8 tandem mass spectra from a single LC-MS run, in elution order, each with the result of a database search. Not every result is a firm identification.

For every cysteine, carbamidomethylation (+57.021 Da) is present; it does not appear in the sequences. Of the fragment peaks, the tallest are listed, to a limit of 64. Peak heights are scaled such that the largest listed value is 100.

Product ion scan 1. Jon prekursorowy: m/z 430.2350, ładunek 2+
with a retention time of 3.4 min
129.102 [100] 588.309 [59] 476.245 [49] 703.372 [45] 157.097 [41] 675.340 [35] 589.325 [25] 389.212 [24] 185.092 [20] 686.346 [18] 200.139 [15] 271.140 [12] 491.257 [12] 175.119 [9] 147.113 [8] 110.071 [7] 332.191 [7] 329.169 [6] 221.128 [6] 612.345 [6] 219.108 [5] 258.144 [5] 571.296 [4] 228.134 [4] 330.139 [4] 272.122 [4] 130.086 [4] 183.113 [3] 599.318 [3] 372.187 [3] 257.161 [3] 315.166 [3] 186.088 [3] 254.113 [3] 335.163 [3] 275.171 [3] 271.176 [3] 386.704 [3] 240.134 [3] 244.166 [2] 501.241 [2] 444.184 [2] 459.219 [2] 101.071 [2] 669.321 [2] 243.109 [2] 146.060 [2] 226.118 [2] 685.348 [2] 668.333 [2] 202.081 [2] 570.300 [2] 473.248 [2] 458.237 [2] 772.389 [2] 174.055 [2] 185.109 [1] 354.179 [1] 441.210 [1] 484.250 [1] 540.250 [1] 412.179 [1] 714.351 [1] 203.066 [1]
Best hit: GVNLSGGQK
Confidence in the match: 0.80
Next best: GVNISGGQK [0.20]
Precursor neutral mass: 858.455 Da
Ions assigned, assuming the first:
129.102 [100][a2] 588.309 [59][n/a] 476.245 [49][y5] 703.372 [45][y7] 157.097 [41][b2] 675.340 [35][n/a] 589.325 [25][y6] 389.212 [24][y4] 185.092 [20][n/a] 686.346 [18][y7-NH3] 200.139 [15][int NL-CO] 271.140 [12][b3] 491.257 [12][n/a] 175.119 [9][n/a] 147.113 [8][y1] 110.071 [7][n/a] 332.191 [7][y3] 329.169 [6][n/a] 221.128 [6][n/a] 612.345 [6][n/a] 219.108 [5][n/a] 258.144 [5][y2-NH3] 571.296 [4][n/a] 228.134 [4][int NL] 330.139 [4][int SGGQ] 272.122 [4][n/a] 130.086 [4][y1-NH3] 183.113 [3][n/a] 599.318 [3][n/a] 372.187 [3][y4-NH3] 257.161 [3][y2-H2O] 315.166 [3][y3-NH3] 186.088 [3][int GQ] 254.113 [3][b3-NH3] 335.163 [3][n/a] 275.171 [3][y2] 271.176 [3][n/a] 386.704 [3][n/a] 240.134 [3][n/a] 244.166 [2][n/a] 501.241 [2][n/a] 444.184 [2][n/a] 459.219 [2][y5-NH3] 101.071 [2][imm. Q] 669.321 [2][n/a] 243.109 [2][int GGQ] 146.060 [2][n/a] 226.118 [2][n/a] 685.348 [2][n/a] 668.333 [2][n/a] 202.081 [2][int SGG] 570.300 [2][n/a] 473.248 [2][n/a] 458.237 [2][y5-H2O] 772.389 [2][n/a] 174.055 [2][n/a] 185.109 [1][n/a] 354.179 [1][n/a] 441.210 [1][n/a] 484.250 [1][n/a] 540.250 [1][n/a] 412.179 [1][n/a] 714.351 [1][n/a] 203.066 [1][n/a]

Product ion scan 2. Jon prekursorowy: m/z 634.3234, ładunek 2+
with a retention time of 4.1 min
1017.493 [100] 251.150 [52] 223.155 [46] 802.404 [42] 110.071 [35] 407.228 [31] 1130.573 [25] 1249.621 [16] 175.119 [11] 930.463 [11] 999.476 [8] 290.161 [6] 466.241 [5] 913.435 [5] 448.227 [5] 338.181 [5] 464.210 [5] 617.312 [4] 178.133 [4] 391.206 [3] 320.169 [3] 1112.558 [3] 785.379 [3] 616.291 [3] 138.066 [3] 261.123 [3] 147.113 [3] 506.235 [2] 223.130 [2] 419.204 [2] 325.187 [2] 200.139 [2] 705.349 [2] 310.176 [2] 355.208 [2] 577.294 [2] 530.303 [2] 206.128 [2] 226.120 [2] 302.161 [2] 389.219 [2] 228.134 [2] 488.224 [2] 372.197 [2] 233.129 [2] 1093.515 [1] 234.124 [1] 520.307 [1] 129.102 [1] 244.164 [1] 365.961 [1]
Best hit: HLSQPQLSSDR
Confidence in the match: 0.99
Mods: none; Intensity explained: 77%; Bond coverage: 8 of 10; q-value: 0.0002; Precursor neutral mass: 1266.632 Da
Ions assigned:
1017.493 [100][y9] 251.150 [52][b2] 223.155 [46][a2] 802.404 [42][y7] 110.071 [35][imm. H] 407.228 [31][n/a] 1130.573 [25][y10] 1249.621 [16][n/a] 175.119 [11][y1] 930.463 [11][y8] 999.476 [8][y9-H2O] 290.161 [6][n/a] 466.241 [5][b4] 913.435 [5][y8-NH3] 448.227 [5][b4-H2O] 338.181 [5][b3] 464.210 [5][y4] 617.312 [4][n/a] 178.133 [4][n/a] 391.206 [3][n/a] 320.169 [3][b3-H2O] 1112.558 [3][y10-H2O] 785.379 [3][y7-NH3] 616.291 [3][n/a] 138.066 [3][n/a] 261.123 [3][n/a] 147.113 [3][n/a] 506.235 [2][n/a] 223.130 [2][n/a] 419.204 [2][n/a] 325.187 [2][n/a] 200.139 [2][n/a] 705.349 [2][y6] 310.176 [2][n/a] 355.208 [2][n/a] 577.294 [2][y5] 530.303 [2][n/a] 206.128 [2][n/a] 226.120 [2][int QP] 302.161 [2][n/a] 389.219 [2][n/a] 228.134 [2][n/a] 488.224 [2][n/a] 372.197 [2][n/a] 233.129 [2][n/a] 1093.515 [1][b10] 234.124 [1][n/a] 520.307 [1][n/a] 129.102 [1][n/a] 244.164 [1][n/a] 365.961 [1][n/a]

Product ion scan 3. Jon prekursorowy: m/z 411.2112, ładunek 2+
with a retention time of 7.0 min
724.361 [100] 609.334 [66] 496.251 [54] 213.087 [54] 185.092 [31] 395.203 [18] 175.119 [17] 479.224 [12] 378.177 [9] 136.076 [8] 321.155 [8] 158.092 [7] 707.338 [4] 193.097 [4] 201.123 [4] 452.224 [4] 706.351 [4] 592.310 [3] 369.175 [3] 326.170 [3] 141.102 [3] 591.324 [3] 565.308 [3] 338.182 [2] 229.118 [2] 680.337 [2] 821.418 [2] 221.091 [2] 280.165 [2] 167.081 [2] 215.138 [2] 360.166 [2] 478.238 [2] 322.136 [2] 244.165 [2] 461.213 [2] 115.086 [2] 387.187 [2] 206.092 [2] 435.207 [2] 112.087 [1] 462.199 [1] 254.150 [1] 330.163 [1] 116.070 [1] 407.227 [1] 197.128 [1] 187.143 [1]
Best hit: [Gln->pyro-Glu]-QTLASYR
Confidence in the match: 0.90
Mods: cyclisation to pyroglutamate on the N-terminus; Intensity explained: 60%; Bond coverage: 4 of 6; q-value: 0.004; Precursor neutral mass: 820.408 Da
Ions assigned:
724.361 [100][n/a] 609.334 [66][y5] 496.251 [54][y4] 213.087 [54][b2] 185.092 [31][a2] 395.203 [18][n/a] 175.119 [17][y1] 479.224 [12][y4-NH3] 378.177 [9][n/a] 136.076 [8][imm. Y] 321.155 [8][y2-NH3] 158.092 [7][y1-NH3] 707.338 [4][n/a] 193.097 [4][n/a] 201.123 [4][n/a] 452.224 [4][n/a] 706.351 [4][n/a] 592.310 [3][y5-NH3] 369.175 [3][n/a] 326.170 [3][b3] 141.102 [3][n/a] 591.324 [3][y5-H2O] 565.308 [3][n/a] 338.182 [2][y2] 229.118 [2][n/a] 680.337 [2][n/a] 821.418 [2][precursor] 221.091 [2][n/a] 280.165 [2][n/a] 167.081 [2][n/a] 215.138 [2][int TL] 360.166 [2][n/a] 478.238 [2][y4-H2O] 322.136 [2][n/a] 244.165 [2][n/a] 461.213 [2][n/a] 115.086 [2][n/a] 387.187 [2][n/a] 206.092 [2][n/a] 435.207 [2][n/a] 112.087 [1][imm. R-NH3] 462.199 [1][n/a] 254.150 [1][n/a] 330.163 [1][n/a] 116.070 [1][n/a] 407.227 [1][n/a] 197.128 [1][int TL-H2O] 187.143 [1][int TL-CO]

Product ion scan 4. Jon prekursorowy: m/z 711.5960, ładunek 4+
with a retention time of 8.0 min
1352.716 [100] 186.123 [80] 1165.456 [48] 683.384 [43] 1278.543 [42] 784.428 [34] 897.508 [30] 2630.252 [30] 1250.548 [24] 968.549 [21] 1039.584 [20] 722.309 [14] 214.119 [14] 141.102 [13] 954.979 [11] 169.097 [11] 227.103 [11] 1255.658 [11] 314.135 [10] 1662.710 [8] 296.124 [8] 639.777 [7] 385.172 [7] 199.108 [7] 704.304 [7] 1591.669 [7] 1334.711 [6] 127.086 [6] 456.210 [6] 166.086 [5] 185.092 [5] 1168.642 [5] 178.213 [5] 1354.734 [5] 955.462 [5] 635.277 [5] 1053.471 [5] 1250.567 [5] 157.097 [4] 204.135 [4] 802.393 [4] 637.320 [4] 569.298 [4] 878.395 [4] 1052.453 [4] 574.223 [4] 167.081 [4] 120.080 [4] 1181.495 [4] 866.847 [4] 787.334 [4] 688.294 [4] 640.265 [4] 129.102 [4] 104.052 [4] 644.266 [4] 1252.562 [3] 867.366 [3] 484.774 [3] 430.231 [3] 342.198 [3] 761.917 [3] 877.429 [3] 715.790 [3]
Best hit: NVPESSPHSPCEGLPSEAALTPRPEGK
Confidence in the match: 0.99
Mods: only the fixed ones; Intensity explained: 64%; Bond coverage: 13 of 26; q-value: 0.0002; Precursor neutral mass: 2842.355 Da
Ions assigned:
1352.716 [100][y13] 186.123 [80][a2] 1165.456 [48][n/a] 683.384 [43][y6] 1278.543 [42][n/a] 784.428 [34][y7] 897.508 [30][y8] 2630.252 [30][y25] 1250.548 [24][n/a] 968.549 [21][y9] 1039.584 [20][y10] 722.309 [14][n/a] 214.119 [14][b2] 141.102 [13][n/a] 954.979 [11][y18 2+] 169.097 [11][n/a] 227.103 [11][int PE] 1255.658 [11][y12] 314.135 [10][int PES] 1662.710 [8][n/a] 296.124 [8][int PES-H2O] 639.777 [7][n/a] 385.172 [7][int PSEA] 199.108 [7][int TP] 704.304 [7][n/a] 1591.669 [7][n/a] 1334.711 [6][y13-H2O] 127.086 [6][n/a] 456.210 [6][int PSEAA] 166.086 [5][n/a] 185.092 [5][int SP] 1168.642 [5][y11] 178.213 [5][n/a] 1354.734 [5][n/a] 955.462 [5][n/a] 635.277 [5][int PESSPH] 1053.471 [5][n/a] 1250.567 [5][n/a] 157.097 [4][int SP-CO] 204.135 [4][y2] 802.393 [4][n/a] 637.320 [4][n/a] 569.298 [4][y5-NH3] 878.395 [4][n/a] 1052.453 [4][n/a] 574.223 [4][n/a] 167.081 [4][int SP-H2O] 120.080 [4][n/a] 1181.495 [4][n/a] 866.847 [4][n/a] 787.334 [4][n/a] 688.294 [4][n/a] 640.265 [4][n/a] 129.102 [4][y1-H2O] 104.052 [4][n/a] 644.266 [4][n/a] 1252.562 [3][n/a] 867.366 [3][n/a] 484.774 [3][y9 2+] 430.231 [3][y4] 342.198 [3][y6 2+] 761.917 [3][y15 2+] 877.429 [3][y25 3+] 715.790 [3][n/a]

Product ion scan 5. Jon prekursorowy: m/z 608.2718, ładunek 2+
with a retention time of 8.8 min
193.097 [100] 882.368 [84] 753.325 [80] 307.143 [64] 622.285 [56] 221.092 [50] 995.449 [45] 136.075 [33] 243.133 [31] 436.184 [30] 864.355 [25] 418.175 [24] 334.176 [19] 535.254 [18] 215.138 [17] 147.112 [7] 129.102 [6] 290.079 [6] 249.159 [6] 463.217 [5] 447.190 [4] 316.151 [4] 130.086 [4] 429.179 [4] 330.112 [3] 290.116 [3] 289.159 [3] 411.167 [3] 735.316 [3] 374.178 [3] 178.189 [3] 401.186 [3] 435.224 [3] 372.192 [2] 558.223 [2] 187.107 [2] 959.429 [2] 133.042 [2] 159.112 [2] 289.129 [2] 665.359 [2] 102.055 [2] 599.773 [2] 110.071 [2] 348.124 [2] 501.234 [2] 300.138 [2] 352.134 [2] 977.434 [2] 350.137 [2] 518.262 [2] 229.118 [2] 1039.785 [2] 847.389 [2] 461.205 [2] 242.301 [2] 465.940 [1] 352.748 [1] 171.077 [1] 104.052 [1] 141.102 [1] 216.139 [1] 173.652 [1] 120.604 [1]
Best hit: GYLEMSVECK
Confidence in the match: 0.99
Mods: only the fixed ones; Intensity explained: 92%; Bond coverage: 8 of 9; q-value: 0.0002; Precursor neutral mass: 1214.529 Da
Ions assigned:
193.097 [100][a2] 882.368 [84][y7] 753.325 [80][y6] 307.143 [64][y2] 622.285 [56][y5] 221.092 [50][b2] 995.449 [45][y8] 136.075 [33][imm. Y] 243.133 [31][int LE] 436.184 [30][y3] 864.355 [25][y7-H2O] 418.175 [24][y3-H2O] 334.176 [19][b3] 535.254 [18][y4] 215.138 [17][int LE-CO] 147.112 [7][y1] 129.102 [6][y1-H2O] 290.079 [6][int EC] 249.159 [6][n/a] 463.217 [5][b4] 447.190 [4][int EMSV] 316.151 [4][int SVE] 130.086 [4][y1-NH3] 429.179 [4][n/a] 330.112 [3][int EMS-H2O] 290.116 [3][y2-NH3] 289.159 [3][n/a] 411.167 [3][n/a] 735.316 [3][y6-H2O] 374.178 [3][n/a] 178.189 [3][n/a] 401.186 [3][n/a] 435.224 [3][a4] 372.192 [2][n/a] 558.223 [2][n/a] 187.107 [2][int SV] 959.429 [2][n/a] 133.042 [2][imm. C(cam)] 159.112 [2][int SV-CO] 289.129 [2][n/a] 665.359 [2][n/a] 102.055 [2][imm. E] 599.773 [2][n/a] 110.071 [2][n/a] 348.124 [2][int EMS] 501.234 [2][n/a] 300.138 [2][n/a] 352.134 [2][n/a] 977.434 [2][y8-H2O] 350.137 [2][n/a] 518.262 [2][n/a] 229.118 [2][int VE] 1039.785 [2][n/a] 847.389 [2][n/a] 461.205 [2][int LEMS] 242.301 [2][n/a] 465.940 [1][n/a] 352.748 [1][n/a] 171.077 [1][n/a] 104.052 [1][imm. M] 141.102 [1][n/a] 216.139 [1][int LE-CO isotope] 173.652 [1][n/a] 120.604 [1][n/a]

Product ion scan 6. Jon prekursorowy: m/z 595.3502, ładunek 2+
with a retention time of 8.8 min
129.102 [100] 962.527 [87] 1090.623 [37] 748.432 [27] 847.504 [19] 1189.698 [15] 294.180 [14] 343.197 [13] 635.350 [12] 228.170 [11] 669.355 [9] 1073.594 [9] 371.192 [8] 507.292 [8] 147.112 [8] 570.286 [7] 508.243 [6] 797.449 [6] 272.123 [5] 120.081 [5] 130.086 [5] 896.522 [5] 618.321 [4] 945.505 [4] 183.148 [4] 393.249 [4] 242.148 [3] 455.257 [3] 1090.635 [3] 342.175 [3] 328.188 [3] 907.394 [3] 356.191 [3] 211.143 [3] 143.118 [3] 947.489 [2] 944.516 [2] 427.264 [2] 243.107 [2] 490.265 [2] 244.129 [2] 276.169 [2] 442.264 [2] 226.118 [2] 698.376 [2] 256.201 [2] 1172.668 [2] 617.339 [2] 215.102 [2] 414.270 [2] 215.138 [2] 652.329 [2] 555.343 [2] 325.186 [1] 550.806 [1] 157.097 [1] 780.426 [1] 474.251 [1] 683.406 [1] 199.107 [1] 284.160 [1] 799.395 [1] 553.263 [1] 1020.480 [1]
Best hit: VKDVLQNVFK
Confidence in the match: 0.99
Mods: none; Intensity explained: 85%; Bond coverage: 9 of 9; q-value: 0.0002; Precursor neutral mass: 1188.686 Da
Ions assigned:
129.102 [100][y1-H2O] 962.527 [87][y8] 1090.623 [37][y9] 748.432 [27][y6] 847.504 [19][y7] 1189.698 [15][precursor] 294.180 [14][y2] 343.197 [13][b3] 635.350 [12][y5] 228.170 [11][b2] 669.355 [9][n/a] 1073.594 [9][y9-NH3] 371.192 [8][n/a] 507.292 [8][y4] 147.112 [8][y1] 570.286 [7][n/a] 508.243 [6][n/a] 797.449 [6][b7] 272.123 [5][n/a] 120.081 [5][imm. F] 130.086 [5][y1-NH3] 896.522 [5][b8] 618.321 [4][y5-NH3] 945.505 [4][y8-NH3] 183.148 [4][n/a] 393.249 [4][y3] 242.148 [3][int LQ] 455.257 [3][int VLQN] 1090.635 [3][n/a] 342.175 [3][int QNV] 328.188 [3][int DVL] 907.394 [3][n/a] 356.191 [3][int LQN] 211.143 [3][b2-NH3] 143.118 [3][n/a] 947.489 [2][n/a] 944.516 [2][y8-H2O] 427.264 [2][n/a] 243.107 [2][int QN] 490.265 [2][y4-NH3] 244.129 [2][int KD] 276.169 [2][y2-H2O] 442.264 [2][b4] 226.118 [2][n/a] 698.376 [2][n/a] 256.201 [2][n/a] 1172.668 [2][n/a] 617.339 [2][n/a] 215.102 [2][int DV] 414.270 [2][a4] 215.138 [2][n/a] 652.329 [2][n/a] 555.343 [2][b5] 325.186 [1][b3-H2O] 550.806 [1][n/a] 157.097 [1][n/a] 780.426 [1][b7-NH3] 474.251 [1][n/a] 683.406 [1][b6] 199.107 [1][n/a] 284.160 [1][n/a] 799.395 [1][n/a] 553.263 [1][n/a] 1020.480 [1][n/a]

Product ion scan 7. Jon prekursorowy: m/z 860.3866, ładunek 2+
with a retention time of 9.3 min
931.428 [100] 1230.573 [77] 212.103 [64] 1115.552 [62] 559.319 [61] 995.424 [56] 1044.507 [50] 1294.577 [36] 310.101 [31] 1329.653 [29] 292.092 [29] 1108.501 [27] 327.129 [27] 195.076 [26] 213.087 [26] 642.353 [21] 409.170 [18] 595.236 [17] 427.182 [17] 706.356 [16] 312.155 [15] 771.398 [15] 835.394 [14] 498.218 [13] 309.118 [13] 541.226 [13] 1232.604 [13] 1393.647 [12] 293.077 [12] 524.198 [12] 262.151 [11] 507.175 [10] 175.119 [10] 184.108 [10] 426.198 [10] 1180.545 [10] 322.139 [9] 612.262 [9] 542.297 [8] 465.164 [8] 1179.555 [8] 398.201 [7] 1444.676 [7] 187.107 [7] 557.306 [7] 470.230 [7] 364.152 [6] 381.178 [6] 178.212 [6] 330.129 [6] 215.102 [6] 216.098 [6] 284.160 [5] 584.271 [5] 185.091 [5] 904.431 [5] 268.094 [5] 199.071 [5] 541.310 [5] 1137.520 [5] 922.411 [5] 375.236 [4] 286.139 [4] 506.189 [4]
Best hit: NPDVDAICEM[Oxidation]PSLSR
Confidence in the match: 0.99
Mods: oxidation on M10; Intensity explained: 86%; Bond coverage: 12 of 14; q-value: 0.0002; Precursor neutral mass: 1718.759 Da
Ions assigned:
931.428 [100][y8-CH4SO] 1230.573 [77][y11-CH4SO] 212.103 [64][b2] 1115.552 [62][y10-CH4SO] 559.319 [61][y5] 995.424 [56][y8] 1044.507 [50][y9-CH4SO] 1294.577 [36][y11] 310.101 [31][b3-NH3] 1329.653 [29][y12-CH4SO] 292.092 [29][n/a] 1108.501 [27][y9] 327.129 [27][b3] 195.076 [26][b2-NH3] 213.087 [26][int PD] 642.353 [21][y6-CH4SO] 409.170 [18][b4-NH3] 595.236 [17][b6-NH3] 427.182 [17][int PDVD] 706.356 [16][y6] 312.155 [15][int PDV] 771.398 [15][y7-CH4SO] 835.394 [14][y7] 498.218 [13][y8 2+] 309.118 [13][b3-H2O] 541.226 [13][b5] 1232.604 [13][n/a] 1393.647 [12][y12] 293.077 [12][n/a] 524.198 [12][b5-NH3] 262.151 [11][y2] 507.175 [10][n/a] 175.119 [10][y1] 184.108 [10][a2] 426.198 [10][b4] 1180.545 [10][n/a] 322.139 [9][n/a] 612.262 [9][b6] 542.297 [8][y5-NH3] 465.164 [8][n/a] 1179.555 [8][y10] 398.201 [7][a4] 1444.676 [7][y13-CH4SO] 187.107 [7][int DV-CO] 557.306 [7][n/a] 470.230 [7][n/a] 364.152 [6][n/a] 381.178 [6][n/a] 178.212 [6][n/a] 330.129 [6][int DVD] 215.102 [6][int DV] 216.098 [6][n/a] 284.160 [5][n/a] 584.271 [5][a6] 185.091 [5][int PS] 904.431 [5][n/a] 268.094 [5][n/a] 199.071 [5][n/a] 541.310 [5][y5-H2O] 1137.520 [5][n/a] 922.411 [5][n/a] 375.236 [4][y3] 286.139 [4][int VDA] 506.189 [4][n/a]

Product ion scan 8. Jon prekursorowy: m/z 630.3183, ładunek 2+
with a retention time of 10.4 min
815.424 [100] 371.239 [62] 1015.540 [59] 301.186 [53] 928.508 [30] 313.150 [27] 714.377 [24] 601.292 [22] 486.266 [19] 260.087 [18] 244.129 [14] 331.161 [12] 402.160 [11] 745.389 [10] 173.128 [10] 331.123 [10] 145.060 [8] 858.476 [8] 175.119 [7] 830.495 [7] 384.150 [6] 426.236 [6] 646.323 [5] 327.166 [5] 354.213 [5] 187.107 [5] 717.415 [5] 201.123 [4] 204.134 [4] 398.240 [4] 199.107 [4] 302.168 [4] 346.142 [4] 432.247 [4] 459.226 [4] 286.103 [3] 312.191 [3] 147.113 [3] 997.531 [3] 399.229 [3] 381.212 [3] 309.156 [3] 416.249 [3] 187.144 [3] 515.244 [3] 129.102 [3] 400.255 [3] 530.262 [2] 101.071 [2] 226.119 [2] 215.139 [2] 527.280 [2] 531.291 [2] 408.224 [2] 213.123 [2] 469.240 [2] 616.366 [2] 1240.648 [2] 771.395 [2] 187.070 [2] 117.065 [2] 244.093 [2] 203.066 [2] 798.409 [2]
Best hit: no reliable match
Precursor neutral mass: 1258.622 Da

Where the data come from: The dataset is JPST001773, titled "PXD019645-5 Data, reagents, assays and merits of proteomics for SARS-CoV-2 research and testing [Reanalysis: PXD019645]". Protein cleavage by trypsin. Mass spectrometer used: Orbitrap Fusion Lumos.